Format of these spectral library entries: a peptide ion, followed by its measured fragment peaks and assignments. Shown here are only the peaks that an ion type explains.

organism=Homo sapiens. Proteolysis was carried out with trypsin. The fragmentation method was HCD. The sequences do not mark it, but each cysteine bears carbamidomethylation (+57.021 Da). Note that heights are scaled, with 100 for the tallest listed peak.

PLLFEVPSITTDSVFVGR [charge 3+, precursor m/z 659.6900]
120.080	100	imm F
167.081	7	int PS-H2O
173.128	19	int SI-CO
175.119	36	y1+
183.149	41	a2+
185.092	8	int PS
187.143	10	int IT-CO
197.128	8	int VP
199.179	27	int LL-CO
201.123	47	int SI
211.143	41	b2+
215.138	19	int IT
227.174	17	int LL
229.117	25	int EV
232.140	7	y2+
261.158	9	int LF
324.228	17	b3+
478.275	56	y4+
577.343	24	y5+
600.340	29	b5+
664.374	39	y6+
699.402	56	b6+
779.405	46	y7+
880.445	51	y8+
883.488	14	b8+
931.494	24	y17-H2O++
981.491	41	y9+
Confidence in the match: 0.99